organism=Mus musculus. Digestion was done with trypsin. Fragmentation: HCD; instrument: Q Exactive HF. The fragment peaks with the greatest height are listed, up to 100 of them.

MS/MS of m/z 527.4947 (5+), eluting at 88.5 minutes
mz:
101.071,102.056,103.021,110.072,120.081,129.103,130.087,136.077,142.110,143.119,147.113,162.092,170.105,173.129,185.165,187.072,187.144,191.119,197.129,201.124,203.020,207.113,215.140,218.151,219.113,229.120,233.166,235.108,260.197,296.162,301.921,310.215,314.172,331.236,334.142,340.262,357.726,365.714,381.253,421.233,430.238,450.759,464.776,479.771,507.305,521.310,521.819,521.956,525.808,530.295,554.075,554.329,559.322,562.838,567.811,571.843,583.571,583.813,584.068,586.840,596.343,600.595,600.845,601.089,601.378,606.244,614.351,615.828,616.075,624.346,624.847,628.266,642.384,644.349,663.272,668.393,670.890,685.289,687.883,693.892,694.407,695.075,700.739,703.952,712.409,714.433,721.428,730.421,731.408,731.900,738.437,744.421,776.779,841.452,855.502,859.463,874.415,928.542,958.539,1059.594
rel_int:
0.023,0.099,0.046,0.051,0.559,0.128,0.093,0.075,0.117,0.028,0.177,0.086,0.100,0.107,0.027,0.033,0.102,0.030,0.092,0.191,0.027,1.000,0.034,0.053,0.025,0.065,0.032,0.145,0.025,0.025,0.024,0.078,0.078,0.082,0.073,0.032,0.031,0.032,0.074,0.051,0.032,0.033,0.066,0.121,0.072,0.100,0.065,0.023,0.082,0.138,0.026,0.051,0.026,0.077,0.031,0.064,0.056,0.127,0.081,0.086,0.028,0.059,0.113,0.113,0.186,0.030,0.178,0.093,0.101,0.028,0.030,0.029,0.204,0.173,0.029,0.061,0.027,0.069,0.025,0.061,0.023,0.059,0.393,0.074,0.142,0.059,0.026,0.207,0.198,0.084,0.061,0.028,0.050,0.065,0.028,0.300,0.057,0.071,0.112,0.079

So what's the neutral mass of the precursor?
(m/z − 1.00728) × 5 = 2632.437 Da.

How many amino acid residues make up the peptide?
23 residues.

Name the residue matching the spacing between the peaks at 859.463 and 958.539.
Gap: 99.076 | Match: valine (V) | Residue mass: 99.068

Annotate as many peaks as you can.
y1 +K = 147.113, y2 +L = 260.197, y5 +GQR = 601.378, y6 +E = 730.421, y6++ = 365.714, y7 +E = 859.463, y7++ = 430.238, y8 +V = 958.539, y8++ = 479.771, y9 +T = 1059.594, y9++ = 530.295, y10++ +L = 586.840, y11++ +D = 644.349, y12++ +V = 693.892, y15++ +PLL = 855.502, y17+++ +HR = 668.393, y18+++ +P = 700.739, y19+++ +L = 738.437, y20+++ +D = 776.779, b2 +SF = 235.108, b10++ = 567.811, b11++ +L = 624.346, b13++ +VD = 731.408, y1-H2O = 129.103, y1-NH3 = 130.087, y6-H2O = 712.409, y7-H2O = 841.452, y7-H2O++ = 421.233, b11-NH3++ = 615.828, a2 = 207.113, int(TV-CO) = 173.129, int(AD) = 187.072, int(LT-CO) = 187.144, int(FA-CO) = 191.119, int(LT-H2O) = 197.129, int(TV) = 201.124, int(LT) = 215.140, int(FA) = 219.113, int(DL) = 229.120, int(FAD) = 334.142, imm. Q = 101.071, imm. E = 102.056, imm. H = 110.072, imm. F = 120.081, b11++ iso1 = 624.847

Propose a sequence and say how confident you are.
SFADLPHRPLLVDLTVEEGQRLK, firm, 99%

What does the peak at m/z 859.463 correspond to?
That's y7 at m/z 859.463, in other words the last 7 residues (EEGQRLK), charge 1+.

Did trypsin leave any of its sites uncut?
Yes, 1; the enzyme did not cut after R21.